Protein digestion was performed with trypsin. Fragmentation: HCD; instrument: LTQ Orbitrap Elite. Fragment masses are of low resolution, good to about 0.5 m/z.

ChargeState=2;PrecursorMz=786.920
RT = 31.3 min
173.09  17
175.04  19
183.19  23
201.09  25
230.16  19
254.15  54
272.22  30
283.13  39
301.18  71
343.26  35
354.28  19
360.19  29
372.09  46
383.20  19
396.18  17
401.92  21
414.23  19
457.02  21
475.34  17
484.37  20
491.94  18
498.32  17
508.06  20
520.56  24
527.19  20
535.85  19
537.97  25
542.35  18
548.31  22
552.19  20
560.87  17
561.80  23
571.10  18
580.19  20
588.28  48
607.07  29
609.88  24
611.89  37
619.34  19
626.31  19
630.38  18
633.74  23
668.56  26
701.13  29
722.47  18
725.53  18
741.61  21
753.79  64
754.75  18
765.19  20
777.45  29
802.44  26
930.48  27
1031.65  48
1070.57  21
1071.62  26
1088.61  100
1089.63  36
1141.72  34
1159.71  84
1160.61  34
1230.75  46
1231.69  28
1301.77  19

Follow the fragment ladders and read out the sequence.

The neutral mass is 1571.825 Da for the 2+ precursor at m/z 786.920.

The y ions, taken from the C-terminus, build up from water plus a proton (19.018):
y1 175.04: +156.02 = R
y3 360.19: +185.15 = possibly A + N, or G + K/Q
y4 475.34: +115.15 = D
y5 588.28: +112.94 = L/I
y7 802.44: +214.16 = possibly D + V, or L/I + T
y8 930.48: +128.04 = K/Q
y9 1031.65: +101.17 = T
y10 1088.61: +56.96 = G
y11 1159.71: +71.10 = A
y12 1230.75: +71.04 = A
y13 1301.77: +71.02 = A
Between the last y ion and the whole peptide (MH+): 271.06 = possibly D + R

b series, N-terminal end first, starting from the mass of a proton (1.007):
b2 201.09: +200.08 = possibly A + E, or C + P, or L/I + S, or T + V
b3 272.22: +71.13 = A
b4 343.26: +71.04 = A
b5 414.23: +70.97 = A
b? 542.35: +128.12 = possibly K/Q, or A + G

These singly charged ions give only part of the sequence: [200.08]AAAAGT(K/Q)[214.16]LD[185.15]R. L is written for L/I.

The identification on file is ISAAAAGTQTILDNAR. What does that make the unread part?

200.08 = IS (calculated 200.116)
214.16 = TI (calculated 214.132)
185.15 = NA (calculated 185.080)
Peptide mass: 1571.827 Da (calculated).

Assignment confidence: very high
Interpreted peaks:
- a(2), 173.09
- y(1), 175.04
- b(2)-H2O, 183.19
- b(2), 201.09
- b(3)-H2O, 254.15
- b(3), 272.22
- b(4), 343.26
- y(3), 360.19
- b(5)-H2O, 396.18
- b(5), 414.23
- y(4), 475.34
- b(7), 542.35
- y(5), 588.28
- y(7), 802.44
- y(8), 930.48
- y(9), 1031.65
- y(10)-H2O or a(12), 1070.57
- y(10)-NH3, 1071.62
- y(10), 1088.61
- y(10) isotope, 1089.63
- y(11), 1159.71
- y(11) isotope, 1160.61
- y(12), 1230.75
- y(12) isotope, 1231.69
- y(13), 1301.77